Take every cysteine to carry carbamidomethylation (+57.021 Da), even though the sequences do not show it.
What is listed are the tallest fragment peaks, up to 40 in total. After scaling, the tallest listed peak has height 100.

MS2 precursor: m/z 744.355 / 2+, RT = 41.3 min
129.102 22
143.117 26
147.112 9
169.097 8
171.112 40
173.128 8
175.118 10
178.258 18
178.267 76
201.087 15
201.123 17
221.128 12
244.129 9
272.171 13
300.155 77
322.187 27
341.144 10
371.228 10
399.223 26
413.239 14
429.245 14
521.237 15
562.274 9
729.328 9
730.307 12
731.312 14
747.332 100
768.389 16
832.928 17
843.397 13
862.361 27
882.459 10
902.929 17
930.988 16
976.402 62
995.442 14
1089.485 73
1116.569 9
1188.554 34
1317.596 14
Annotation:
y(1) 147.112
y(4) 521.237
y(6) 747.332
y(7) 862.361
y(8) 976.402
y(9) 1089.485
y(10) 1188.554
y(11) 1317.596
b(2) 171.112
b(3) 300.155
b(4) 399.223
y(1)-H2O 129.102
y(6)-H2O 729.328
y(6)-NH3 730.307
a(2) 143.117
a(4) 371.228
int(AE) 201.087
int(PEN) 341.144
int(AEVL) 413.239
Ranked matches: {"VAEVLNDPENMEK": "confident, 99%"}
Modifications: none; Elemental formula: C62H102N16O24S; Monoisotopic mass: 1486.6974 Da; Matched intensity: 63%; Backbone bonds with an ion: 8 of 12; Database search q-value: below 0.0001; Protein match: Kinesin light chain (KLC1, A0A2I3N524); Residues: 506-518; Stretches of unproven order: V1-A2, P8-E9, N10-E12

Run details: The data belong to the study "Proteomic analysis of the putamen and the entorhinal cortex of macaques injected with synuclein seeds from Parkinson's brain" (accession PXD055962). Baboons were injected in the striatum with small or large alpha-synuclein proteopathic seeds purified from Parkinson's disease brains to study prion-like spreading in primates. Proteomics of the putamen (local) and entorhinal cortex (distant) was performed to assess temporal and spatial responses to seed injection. Sample conditions: organism: Papio (baboon). Proteins were proteolysed with trypsin. Instrument: Orbitrap Fusion Lumos (fragmentation by HCD).